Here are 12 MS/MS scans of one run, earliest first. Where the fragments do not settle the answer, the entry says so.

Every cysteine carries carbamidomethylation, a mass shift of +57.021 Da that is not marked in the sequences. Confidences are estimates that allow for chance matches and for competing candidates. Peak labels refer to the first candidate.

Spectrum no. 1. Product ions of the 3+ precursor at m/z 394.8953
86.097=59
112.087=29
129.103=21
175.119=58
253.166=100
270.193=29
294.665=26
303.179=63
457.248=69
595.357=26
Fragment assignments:
175.12 → y1+
303.18 → y2+
457.25 → y9++
270.19 → b2+
253.17 → b2-NH3+
86.10 → immonium L/I
112.09 → immonium R-NH3
Sequences that fit:
- RLPAQLSGGQR	0.90

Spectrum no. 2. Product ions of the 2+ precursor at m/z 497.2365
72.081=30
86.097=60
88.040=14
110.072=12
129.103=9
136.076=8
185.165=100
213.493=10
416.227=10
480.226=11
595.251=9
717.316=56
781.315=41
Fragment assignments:
480.23 → y4+
595.25 → y5+
781.32 → y7+
416.23 → y4-CH4SO+
717.32 → y7-CH4SO+
185.17 → a2+
72.08 → immonium V
86.10 → immonium L/I
88.04 → immonium D
Sequences that fit:
- VIDADTGM[Oxidation]R	0.90

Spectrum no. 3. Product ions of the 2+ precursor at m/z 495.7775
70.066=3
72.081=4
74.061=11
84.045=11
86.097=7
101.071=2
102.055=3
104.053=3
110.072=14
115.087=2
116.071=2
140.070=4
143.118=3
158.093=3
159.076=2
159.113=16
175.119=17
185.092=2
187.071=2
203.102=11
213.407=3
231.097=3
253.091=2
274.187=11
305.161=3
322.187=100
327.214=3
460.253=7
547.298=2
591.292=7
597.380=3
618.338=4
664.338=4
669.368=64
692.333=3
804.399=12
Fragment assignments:
175.12 → y1+
322.19 → y2+
664.34 → y6+
327.21 → b3+
669.37 → b7+
158.09 → y1-NH3+
305.16 → y2-NH3+
143.12 → a2+
159.08 → int AD-CO
187.07 → int AD
72.08 → immonium V
86.10 → immonium L/I
Sequences that fit:
- GLRGVADFR	0.90

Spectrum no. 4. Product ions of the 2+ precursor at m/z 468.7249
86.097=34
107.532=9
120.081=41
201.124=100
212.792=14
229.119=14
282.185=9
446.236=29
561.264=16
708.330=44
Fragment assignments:
446.24 → y4+
561.26 → y5+
708.33 → y6+
229.12 → b2+
201.12 → a2+
86.10 → immonium L/I
120.08 → immonium F
Sequences that fit:
- DIFDSSPR	0.90

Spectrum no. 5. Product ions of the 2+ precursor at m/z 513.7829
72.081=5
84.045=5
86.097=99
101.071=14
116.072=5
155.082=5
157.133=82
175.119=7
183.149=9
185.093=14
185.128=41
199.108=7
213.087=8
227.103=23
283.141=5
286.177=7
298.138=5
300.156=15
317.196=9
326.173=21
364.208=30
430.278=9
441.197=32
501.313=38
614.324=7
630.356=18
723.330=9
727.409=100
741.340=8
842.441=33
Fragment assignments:
175.12 → y1+
317.20 → y3+
430.28 → y4+
501.31 → y5+
630.36 → y6+
727.41 → y7+
364.21 → y7++
842.44 → y8+
185.13 → b2+
300.16 → b3+
157.13 → a2+
185.09 → int DP-CO
199.11 → int PE-CO
213.09 → int DP
227.10 → int PE
298.14 → int PEA
326.17 → int LDP
84.05 → immonium E-H2O
86.10 → immonium L/I
Sequences that fit:
- ALDPEALAAR	0.99

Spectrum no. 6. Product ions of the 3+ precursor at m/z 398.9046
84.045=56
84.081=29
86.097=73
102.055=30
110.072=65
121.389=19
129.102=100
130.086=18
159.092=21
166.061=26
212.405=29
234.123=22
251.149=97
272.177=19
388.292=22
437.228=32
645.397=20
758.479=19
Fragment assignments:
388.29 → y3+
645.40 → y5+
758.48 → y6+
251.15 → b2+
437.23 → b3+
129.10 → y1-H2O+
130.09 → y1-NH3+
84.05 → immonium E-H2O
84.08 → immonium K-NH3
86.10 → immonium L/I
102.06 → immonium E
110.07 → immonium H
159.09 → immonium W
Sequences that fit:
- LHWLEQLKK	0.99

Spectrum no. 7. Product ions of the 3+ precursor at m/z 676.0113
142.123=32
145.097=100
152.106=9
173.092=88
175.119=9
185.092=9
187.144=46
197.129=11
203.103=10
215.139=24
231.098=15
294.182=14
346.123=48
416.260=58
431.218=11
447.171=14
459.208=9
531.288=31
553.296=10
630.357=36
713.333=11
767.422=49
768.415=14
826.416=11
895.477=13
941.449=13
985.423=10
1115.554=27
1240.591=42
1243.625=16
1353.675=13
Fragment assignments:
294.18 → y2+
553.30 → y5+
713.33 → y6+
826.42 → y7+
941.45 → y8+
1240.59 → y11+
1353.68 → y12+
215.14 → b2+
197.13 → b2-H2O+
768.42 → b7-H2O+
187.14 → a2+
346.12 → int TED
447.17 → int TTED
459.21 → int TEDI
Sequences that fit:
- ITTEDIIGNKDICGTTFK	0.90

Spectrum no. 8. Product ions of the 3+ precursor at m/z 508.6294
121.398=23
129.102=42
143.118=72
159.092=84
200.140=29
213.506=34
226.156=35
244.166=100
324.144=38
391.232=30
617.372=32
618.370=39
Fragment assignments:
244.17 → y2+
391.23 → y3+
324.14 → b2+
129.10 → y1-H2O+
226.16 → y2-H2O+
159.09 → immonium W
Sequences that fit:
- WHLQKDIIVFPK	0.90

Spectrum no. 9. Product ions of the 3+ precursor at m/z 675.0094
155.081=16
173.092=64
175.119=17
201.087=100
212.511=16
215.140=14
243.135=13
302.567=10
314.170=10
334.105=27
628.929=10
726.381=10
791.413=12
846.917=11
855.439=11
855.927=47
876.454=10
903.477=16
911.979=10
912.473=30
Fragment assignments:
175.12 → y1+
876.45 → y7+
726.38 → y12++
855.44 → y14++
911.98 → y15++
201.09 → b2+
314.17 → b3+
846.92 → y14-NH3++
173.09 → a2+
215.14 → int EI-CO
243.14 → int EI
Sequences that fit:
- AEIEEYAELVATEPFRR	0.90

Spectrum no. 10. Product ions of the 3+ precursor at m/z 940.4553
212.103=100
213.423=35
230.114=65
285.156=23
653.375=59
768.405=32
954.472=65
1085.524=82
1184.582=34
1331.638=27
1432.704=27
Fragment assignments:
653.38 → y5+
768.41 → y6+
954.47 → y7+
1085.52 → y8+
1184.58 → y9+
1331.64 → y10+
1432.70 → y11+
230.11 → b3+
212.10 → b3-H2O+
Sequences that fit:
- ASAMLDDQQVAEKTFVMWDIIHDR	0.90

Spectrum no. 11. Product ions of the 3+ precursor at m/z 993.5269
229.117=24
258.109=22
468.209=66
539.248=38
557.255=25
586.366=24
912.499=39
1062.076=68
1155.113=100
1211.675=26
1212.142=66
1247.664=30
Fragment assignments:
586.37 → y5+
912.50 → y16++
1062.08 → y19++
1155.11 → y20++
229.12 → b2+
557.26 → b6+
468.21 → b5-H2O+
539.25 → b6-H2O+
258.11 → int ADA
Sequences that fit:
- EVADAALWALDNPGISREELLEGLIQR	0.60

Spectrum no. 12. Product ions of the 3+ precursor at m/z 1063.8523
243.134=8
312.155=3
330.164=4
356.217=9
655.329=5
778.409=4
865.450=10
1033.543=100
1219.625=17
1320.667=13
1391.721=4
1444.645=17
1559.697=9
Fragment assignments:
778.41 → y6+
865.45 → y7+
1033.54 → y9+
1219.63 → y10+
1320.67 → y11+
1391.72 → y12+
330.16 → b3+
312.16 → b3-H2O+
655.33 → b6-H2O+
243.13 → int LE
Sequences that fit:
- ESLETLATYGVTTGLDM[Oxidation]ATWPASQFQSLR	0.90

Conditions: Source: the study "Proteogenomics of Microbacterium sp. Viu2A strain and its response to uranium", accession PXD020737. The sample under study is from Microbacterium sp. Recorded for this sample: strain: Viu2A. Digestion protease: trypsin. Tandem mass spectra were obtained on Q Exactive HF.